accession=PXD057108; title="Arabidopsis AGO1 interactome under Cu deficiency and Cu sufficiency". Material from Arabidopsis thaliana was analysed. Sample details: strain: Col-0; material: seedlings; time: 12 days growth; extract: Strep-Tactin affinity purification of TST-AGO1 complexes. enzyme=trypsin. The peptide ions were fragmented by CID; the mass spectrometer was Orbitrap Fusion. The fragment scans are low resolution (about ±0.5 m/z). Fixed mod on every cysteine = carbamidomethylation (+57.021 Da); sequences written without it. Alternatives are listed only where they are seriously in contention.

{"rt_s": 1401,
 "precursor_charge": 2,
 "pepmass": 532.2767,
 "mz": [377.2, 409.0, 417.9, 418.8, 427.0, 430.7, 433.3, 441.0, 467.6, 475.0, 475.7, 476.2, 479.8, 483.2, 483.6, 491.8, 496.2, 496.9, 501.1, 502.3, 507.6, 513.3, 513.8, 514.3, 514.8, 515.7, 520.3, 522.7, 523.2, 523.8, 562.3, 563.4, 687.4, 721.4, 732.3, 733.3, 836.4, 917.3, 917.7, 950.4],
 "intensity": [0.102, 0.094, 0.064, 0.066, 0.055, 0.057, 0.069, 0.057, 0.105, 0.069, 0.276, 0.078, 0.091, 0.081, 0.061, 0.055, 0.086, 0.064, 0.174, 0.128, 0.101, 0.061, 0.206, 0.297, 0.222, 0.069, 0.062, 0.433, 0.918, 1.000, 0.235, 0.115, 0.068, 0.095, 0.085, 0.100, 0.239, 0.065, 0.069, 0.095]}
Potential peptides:
* INDTKDVMK (99%)
Monoisotopic mass: 1062.5379 Da
Backbone bonds with an ion: 5 of 8
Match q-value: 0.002
Observed mass: 1062.539 Da
Order not shown by the fragments: T4-D6, V7-M8
Ion assignments:
377.2  y3
721.4  y6
836.4  y7
418.8  y7^2
950.4  y8
475.7  y8^2
687.4  b6
917.3  b8
523.2  precursor-18^2